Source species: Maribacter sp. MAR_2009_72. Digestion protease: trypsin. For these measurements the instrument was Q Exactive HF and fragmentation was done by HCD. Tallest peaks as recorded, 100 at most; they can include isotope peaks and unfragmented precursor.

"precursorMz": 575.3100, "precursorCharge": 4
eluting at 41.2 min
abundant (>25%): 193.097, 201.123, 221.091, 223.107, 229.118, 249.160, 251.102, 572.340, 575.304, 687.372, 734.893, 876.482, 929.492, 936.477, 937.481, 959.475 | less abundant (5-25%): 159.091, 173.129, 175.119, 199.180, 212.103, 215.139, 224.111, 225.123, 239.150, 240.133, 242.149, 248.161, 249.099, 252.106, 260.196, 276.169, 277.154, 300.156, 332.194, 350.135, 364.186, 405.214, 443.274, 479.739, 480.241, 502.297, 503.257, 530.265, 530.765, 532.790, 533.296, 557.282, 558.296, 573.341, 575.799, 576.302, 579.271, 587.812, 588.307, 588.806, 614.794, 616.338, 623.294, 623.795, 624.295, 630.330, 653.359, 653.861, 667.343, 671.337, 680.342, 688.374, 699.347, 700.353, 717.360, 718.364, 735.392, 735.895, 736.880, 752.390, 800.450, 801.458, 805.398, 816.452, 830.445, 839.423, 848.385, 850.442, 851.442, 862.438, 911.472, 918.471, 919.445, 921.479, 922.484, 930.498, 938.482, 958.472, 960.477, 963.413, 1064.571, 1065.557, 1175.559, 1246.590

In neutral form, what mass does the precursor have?
The value is 2297.211 Da, the product of (m/z − 1.00728) and 4.

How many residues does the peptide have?
The peptide has 20 residues.

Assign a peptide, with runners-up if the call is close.
LKEMGASLYLQKPSSYNQLK (prob. 0.99)

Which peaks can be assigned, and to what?
| m/z | ion |
|---|---|
| 260.20 | y2 |
| 364.19 | internal SLY |
| 405.21 | internal YLQ |
| 502.30 | y4 |
| 532.79 | y9^2 |
| 533.30 | y9^2 M+1 |
| 575.30 | p^4 |
| 587.81 | y10-H2O^2 |
| 588.31 | y10-NH3^2 |
| 588.81 | y10-NH3^2 M+1 |
| 630.33 | b6 |
| 653.36 | y11^2 |
| 653.86 | y11^2 M+1 |
| 680.34 | b18^3 |
| 699.35 | b7-H2O |
| 700.35 | b7-H2O M+1 |
| 717.36 | b7 |
| 718.36 | b7 M+1 |
| 734.89 | y12^2 |
| 735.39 | y12^2 M+1 |
| 735.90 | y12^2 M+2 |
| 752.39 | y6 |
| 830.45 | b8 |
| 839.42 | y7 |
| 918.47 | y8-H2O |
| 919.45 | y8-NH3 |
| 936.48 | y8 |
| 937.48 | y8 M+1 |
| 938.48 | y8 M+2 |
| 1064.57 | y9 |

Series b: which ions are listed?
b6, b7, b8 and b18.

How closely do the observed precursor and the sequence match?
From the calculated m/z, 575.3095, an error of +0.8 ppm follows.

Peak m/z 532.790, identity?
m/z 532.790 = y9^2; the last 9 residues (KPSSYNQLK), charge 2+.

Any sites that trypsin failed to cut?
1: after K2.